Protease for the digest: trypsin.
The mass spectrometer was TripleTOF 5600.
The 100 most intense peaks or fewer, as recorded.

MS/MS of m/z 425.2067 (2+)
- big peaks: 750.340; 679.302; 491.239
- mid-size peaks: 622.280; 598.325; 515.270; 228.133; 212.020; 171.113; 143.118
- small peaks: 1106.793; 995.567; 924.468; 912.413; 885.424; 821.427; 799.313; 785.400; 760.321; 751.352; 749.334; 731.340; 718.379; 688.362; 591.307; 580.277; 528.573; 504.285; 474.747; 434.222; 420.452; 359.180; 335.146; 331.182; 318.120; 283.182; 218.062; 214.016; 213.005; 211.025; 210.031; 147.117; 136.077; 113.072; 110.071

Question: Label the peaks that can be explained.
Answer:
  143.118 a2
  171.113 b2
  228.133 b3
  318.120 y2-NH3
  331.182 a4
  335.146 y2
  359.180 b4
  434.222 y3
  491.239 y4
  515.270 b6
  622.280 y5
  679.302 y6
  750.340 y7

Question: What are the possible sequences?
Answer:
#1 VAGMGVC(+57.02)R (prob. 99%)

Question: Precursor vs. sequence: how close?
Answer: Theory gives m/z 425.2071; the error is then -1.0 ppm.

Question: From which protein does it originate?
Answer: Zonadhesin (ZAN, Q28983), residues 1569 to 1576 (other genes whose proteins hold it: 8).